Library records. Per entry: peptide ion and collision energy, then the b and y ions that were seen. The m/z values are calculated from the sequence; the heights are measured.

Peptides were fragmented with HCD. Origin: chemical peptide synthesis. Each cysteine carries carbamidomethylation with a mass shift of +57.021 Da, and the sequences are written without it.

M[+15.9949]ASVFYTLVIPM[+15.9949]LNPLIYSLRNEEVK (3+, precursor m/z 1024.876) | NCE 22
966.517; 100 (y16^2),
1023.059; 44 (y17^2),
1072.593; 36 (y18^2),
219.080; 29 (b2),
1179.659; 20 (y20^2),
552.249; 19 (b5),
1261.190; 17 (y21^2),
1028.512; 16 (b9),
1129.135; 15 (y19^2),
1334.725; 14 (y22^2),
405.180; 13 (b4),
1141.596; 12 (b10),
929.444; 11 (b8),
306.112; 10 (b3),
715.312; 10 (b6),
816.360; 9 (b7),
887.495; 4 (y7),
1427.775; 3 (y24^2),
774.410; 2 (y6),
246.181; 2 (y2),
147.113; 2 (y1),
787.930; 2 (y13^2)

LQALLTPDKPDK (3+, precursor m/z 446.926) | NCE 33
699.367; 100 (y6),
359.193; 50 (y3),
800.415; 42 (y7),
350.187; 40 (y6^2),
242.150; 38 (b2),
313.187; 33 (b3),
487.287; 29 (y4),
913.499; 24 (y8),
147.113; 21 (y1),
426.271; 15 (b4),
400.711; 15 (y7^2),
602.314; 12 (y5),
549.314; 8 (y10^2),
262.140; 5 (y2),
1026.583; 5 (y9),
513.795; 4 (y9^2),
613.343; 3 (y11^2),
539.355; 3 (b5),
457.253; 3 (y8^2)

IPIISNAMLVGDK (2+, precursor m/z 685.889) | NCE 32
211.144; 100 (b2),
934.466; 50 (y9),
1047.550; 48 (y10),
629.347; 44 (y12^2),
324.228; 32 (b3),
319.161; 21 (y3),
1160.634; 17 (y11),
418.230; 16 (y4),
147.113; 14 (y1),
847.434; 14 (y8),
531.314; 10 (y5),
662.354; 9 (y6),
1257.687; 8 (y12),
733.391; 7 (y7),
437.312; 4 (b4),
262.140; 4 (y2),
709.424; 2 (b7),
840.465; 2 (b8)

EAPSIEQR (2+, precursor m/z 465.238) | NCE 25
365.198; 100 (y6^2),
729.389; 15 (y6),
432.220; 11 (y3),
632.336; 9 (y5),
545.304; 5 (y4),
303.178; 4 (y2),
201.087; 3 (b2),
400.717; 1 (y7^2),
175.119; 1 (y1),
800.426; 1 (y7),
316.672; 1 (y5^2),
298.140; 1 (b3),
385.172; 1 (b4),
498.256; 1 (b5),
273.156; 1 (y4^2)

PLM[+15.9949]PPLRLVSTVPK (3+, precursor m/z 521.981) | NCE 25
603.882; 100 (y11^2),
677.400; 78 (y12^2),
244.166; 62 (y2),
358.180; 39 (b3),
733.942; 31 (y13^2),
211.144; 27 (b2),
611.355; 19 (b11^2),
660.889; 10 (b12^2),
517.315; 6 (b9^2),
555.356; 4 (y10^2),
147.113; 3 (y1),
1221.702; 3 (b11),
560.831; 3 (b10^2),
531.314; 2 (y5),
467.781; 1 (b8^2),
343.234; 1 (y3),
411.239; 1 (b7^2),
743.466; 1 (y7),
630.382; 1 (y6),
1033.623; 1 (b9),
709.415; 1 (b13^2),
450.287; 1 (y8^2),
455.232; 1 (b4),
1206.757; 1 (y11)